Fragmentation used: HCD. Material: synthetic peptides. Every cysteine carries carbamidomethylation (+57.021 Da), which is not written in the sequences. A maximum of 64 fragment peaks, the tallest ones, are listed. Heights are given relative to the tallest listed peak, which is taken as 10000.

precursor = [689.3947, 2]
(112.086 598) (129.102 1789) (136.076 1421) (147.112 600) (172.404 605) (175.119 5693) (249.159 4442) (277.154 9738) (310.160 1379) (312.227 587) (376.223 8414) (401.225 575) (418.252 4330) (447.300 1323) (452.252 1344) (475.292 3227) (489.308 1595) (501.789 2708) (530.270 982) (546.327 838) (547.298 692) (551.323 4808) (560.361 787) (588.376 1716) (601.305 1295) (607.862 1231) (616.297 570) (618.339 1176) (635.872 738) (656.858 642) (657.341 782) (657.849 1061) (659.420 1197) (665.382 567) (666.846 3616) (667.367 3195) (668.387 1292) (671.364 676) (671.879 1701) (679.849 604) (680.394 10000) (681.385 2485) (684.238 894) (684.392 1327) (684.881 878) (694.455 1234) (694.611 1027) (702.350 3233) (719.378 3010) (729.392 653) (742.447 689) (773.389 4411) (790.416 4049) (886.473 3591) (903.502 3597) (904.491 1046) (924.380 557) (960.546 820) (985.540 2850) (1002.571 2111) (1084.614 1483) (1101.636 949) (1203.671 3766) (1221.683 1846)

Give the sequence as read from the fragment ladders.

The precursor ion (m/z 689.3947, charge 2+) has a neutral mass of 1376.775 Da.

The y-ion series, read from the C-terminus, with a start of 19.018 (water plus a proton):
y1 175.119: +156.101 = R
y3 418.252: +243.133 = tentatively D + K, or R + S, order unknown
y4 547.298: +129.046 = E
y5 618.339: +71.041 = A
y6 719.378: +101.039 = T
y7 790.416: +71.038 = A
y8 903.502: +113.086 = L/I
y9 1002.571: +99.069 = V
y10 1101.636: +99.065 = V
Subtract the last y ion from the whole peptide (MH+): 276.15 = tentatively L/I + Y, order unknown

The b-ion series, read from the N-terminus, with a start of 1.007 (one proton):
b2 277.154: +276.147 = tentatively L/I + Y, order unknown
b3 376.223: +99.069 = V
b4 475.292: +99.069 = V
b5 588.376: +113.084 = L/I
b6 659.420: +71.044 = A
b? 960.546: +301.126 = tentatively D + W, order unknown
b? 1203.671: +243.125 = tentatively D + K, or R + S, order unknown
MH+ minus water minus the last b ion: 156.10 = R

Sequence with mass gaps: (276.147 Da)VVLATAE(243.125 Da)R. L = Leu or Ile.

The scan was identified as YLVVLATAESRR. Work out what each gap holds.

YL accounts for the 276.147 gap (calc. 276.147).
SR accounts for the 243.125 gap (calc. 243.133).
Whole peptide: calculated 1376.778 Da, measured 1376.775.

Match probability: 99%
Matched peaks: 112.086 = immonium R-NH3; 136.076 = immonium Y; 175.119 = y1; 249.159 = a2; 277.154 = b2; 312.227 = internal LVV; 376.223 = b3; 401.225 = y3-NH3; 418.252 = y3; 447.300 = a4; 452.252 = y8(2+); 475.292 = b4; 501.789 = y9(2+); 530.270 = y4-NH3; 547.298 = y4; 551.323 = y10(2+); 588.376 = b5; 601.305 = y5-NH3; 607.862 = y11(2+); 618.339 = y5; 659.420 = b6; 680.394 = p-H2O(2+); 702.350 = y6-NH3; 719.378 = y6; 742.447 = b7-H2O; 773.389 = y7-NH3; 790.416 = y7; 886.473 = y8-NH3; 903.502 = y8; 960.546 = b9; 985.540 = y9-NH3; 1002.571 = y9; 1084.614 = y10-NH3; 1101.636 = y10; 1203.671 = b11